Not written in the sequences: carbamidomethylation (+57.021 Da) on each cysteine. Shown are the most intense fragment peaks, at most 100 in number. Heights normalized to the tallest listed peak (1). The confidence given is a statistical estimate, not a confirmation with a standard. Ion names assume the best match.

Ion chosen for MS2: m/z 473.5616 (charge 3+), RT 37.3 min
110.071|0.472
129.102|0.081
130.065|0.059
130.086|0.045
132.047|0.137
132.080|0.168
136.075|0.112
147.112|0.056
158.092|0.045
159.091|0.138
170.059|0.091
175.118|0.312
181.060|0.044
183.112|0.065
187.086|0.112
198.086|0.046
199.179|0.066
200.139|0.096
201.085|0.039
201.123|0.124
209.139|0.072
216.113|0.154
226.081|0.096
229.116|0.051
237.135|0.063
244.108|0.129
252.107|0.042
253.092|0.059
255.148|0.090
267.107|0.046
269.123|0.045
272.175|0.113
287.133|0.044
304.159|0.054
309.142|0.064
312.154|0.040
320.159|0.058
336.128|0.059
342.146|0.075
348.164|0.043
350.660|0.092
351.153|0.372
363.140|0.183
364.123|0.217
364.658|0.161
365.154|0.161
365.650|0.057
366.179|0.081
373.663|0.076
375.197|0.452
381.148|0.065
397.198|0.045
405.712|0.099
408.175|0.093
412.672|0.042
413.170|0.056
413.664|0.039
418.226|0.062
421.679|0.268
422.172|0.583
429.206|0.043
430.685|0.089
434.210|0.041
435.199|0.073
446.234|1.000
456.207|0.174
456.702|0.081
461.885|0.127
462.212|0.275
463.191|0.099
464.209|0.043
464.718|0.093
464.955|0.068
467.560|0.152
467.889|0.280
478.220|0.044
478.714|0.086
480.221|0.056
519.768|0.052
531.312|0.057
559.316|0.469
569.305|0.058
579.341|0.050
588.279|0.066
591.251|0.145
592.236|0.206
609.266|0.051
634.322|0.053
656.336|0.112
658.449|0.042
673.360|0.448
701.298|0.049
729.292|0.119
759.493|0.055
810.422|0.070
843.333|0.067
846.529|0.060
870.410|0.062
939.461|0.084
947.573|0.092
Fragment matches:
110.071	Imm-H
158.092	y1-17
175.118	y1
201.085	int. AE
201.123	int. VE-28
209.139	int. HV-28
226.081	b2-18
229.116	int. VE
237.135	int. HV
252.107	int. HN
253.092	int. DH
267.107	int. EH
287.133	y2-17
304.159	y2
348.164	int. HVE-18
363.140	b3-18
364.123	b3-17
364.658	b6-18(2+)
365.154	b6-17(2+)
366.179	int. HVE
373.663	b6(2+)
375.197	y3
381.148	b3
397.198	y7-17(2+)
405.712	y7(2+)
421.679	b7-18(2+)
422.172	b7-17(2+)
429.206	y4-17
430.685	b7(2+)
446.234	y4
462.212	b4-18
463.191	b4-17
467.560	precursor-18(3+)
467.889	precursor-17(3+)
478.220	b8-18(2+)
478.714	b8-17(2+)
480.221	b4
519.768	y9(2+)
559.316	y5
591.251	b5-18
592.236	b5-17
609.266	b5
656.336	y6-17
673.360	y6
729.292	b6-17
810.422	y7
843.333	b7-17
939.461	y8
Assignment: QDHVEHNLAAER (0.99)
PTMs: none
Error: -4.8 ppm
Matched intensity: 65%
Bond coverage: 9 of 11
Source protein: Acetyl-coenzyme A thioesterase (ACOT12, Q8WYK0)
Residues: 132-143
Protein's organism: Homo sapiens
Measured neutral mass: 1417.663 Da

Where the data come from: The sample comes from Homo sapiens. Precursor fragmentation: HCD.